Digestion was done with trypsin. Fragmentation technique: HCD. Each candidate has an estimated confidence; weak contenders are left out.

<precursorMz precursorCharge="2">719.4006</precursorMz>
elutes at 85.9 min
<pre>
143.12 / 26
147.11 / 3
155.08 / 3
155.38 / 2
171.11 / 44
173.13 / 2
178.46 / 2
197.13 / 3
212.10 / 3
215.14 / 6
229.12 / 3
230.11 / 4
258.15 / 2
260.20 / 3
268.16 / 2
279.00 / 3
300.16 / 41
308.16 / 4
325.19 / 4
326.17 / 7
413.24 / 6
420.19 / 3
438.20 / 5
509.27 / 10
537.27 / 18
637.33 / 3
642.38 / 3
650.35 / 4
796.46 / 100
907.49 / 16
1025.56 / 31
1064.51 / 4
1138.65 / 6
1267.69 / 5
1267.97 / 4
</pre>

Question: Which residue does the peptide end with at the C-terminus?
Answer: K, lysine.

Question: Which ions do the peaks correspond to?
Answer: 147.11 is y1, 260.20 is y2, 642.38 is y6, 796.46 is y8, 1025.56 is y10, 1138.65 is y11, 1267.69 is y12, 171.11 is b2, 300.16 is b3, 413.24 is b4, 907.49 is y9-NH3, 143.12 is a2, 155.08 is int. PG, 197.13 is int. IT-H2O, 212.10 is int. PGG, 215.14 is int. IT, 229.12 is int. VE, 230.11 is int. TQ, 308.16 is int. PEV-H2O, 326.17 is int. PEV, 438.20 is int. PGGPE, 537.27 is int. PGGPEV

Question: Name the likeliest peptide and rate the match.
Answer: AVEITQPGGPEVLK
Estimated probability: 99%

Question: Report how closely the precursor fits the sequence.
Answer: The calculated m/z comes out at 719.4010, for an error of -0.6 ppm.

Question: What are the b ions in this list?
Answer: b2, b3 and b4.

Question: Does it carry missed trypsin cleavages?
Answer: There are none.